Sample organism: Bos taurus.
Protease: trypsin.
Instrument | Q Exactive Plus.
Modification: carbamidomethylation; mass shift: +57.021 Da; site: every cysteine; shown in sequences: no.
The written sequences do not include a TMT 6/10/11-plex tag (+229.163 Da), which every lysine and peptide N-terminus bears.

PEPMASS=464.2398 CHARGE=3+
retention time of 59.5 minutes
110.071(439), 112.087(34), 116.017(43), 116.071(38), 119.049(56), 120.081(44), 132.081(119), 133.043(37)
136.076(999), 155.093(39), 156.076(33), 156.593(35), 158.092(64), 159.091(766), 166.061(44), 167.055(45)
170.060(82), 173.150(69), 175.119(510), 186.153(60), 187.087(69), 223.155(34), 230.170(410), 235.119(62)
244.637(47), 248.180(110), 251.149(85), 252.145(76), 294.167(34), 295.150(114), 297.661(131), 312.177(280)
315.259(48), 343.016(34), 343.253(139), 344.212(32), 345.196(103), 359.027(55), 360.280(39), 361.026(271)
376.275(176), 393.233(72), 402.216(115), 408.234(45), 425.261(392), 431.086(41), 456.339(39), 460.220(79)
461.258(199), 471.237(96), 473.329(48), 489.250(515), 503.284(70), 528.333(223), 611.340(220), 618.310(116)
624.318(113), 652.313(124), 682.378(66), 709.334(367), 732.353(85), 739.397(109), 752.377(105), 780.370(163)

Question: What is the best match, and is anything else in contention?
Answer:
  DGSYGAWLHR [very high]

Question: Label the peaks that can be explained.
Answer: 110.071 immonium H, 112.087 immonium R-NH3, 136.076 immonium Y, 156.593 y2^2+, 158.092 y1-NH3, 159.091 immonium W, 175.119 y1, 223.155 internal LH-CO, 230.170 cleaved tag, 251.149 internal LH, 294.167 y2-H2O, 295.150 y2-NH3, 297.661 y4-NH3^2+, 312.177 y2, 345.196 b1, 402.216 b2, 408.234 y3-NH3, 425.261 y3, 461.258 a3, 471.237 b3-H2O, 489.250 b3, 611.340 y4, 624.318 a4, 652.313 b4, 682.378 y5, 709.334 b5, 739.397 y6, 752.377 a6, 780.370 b6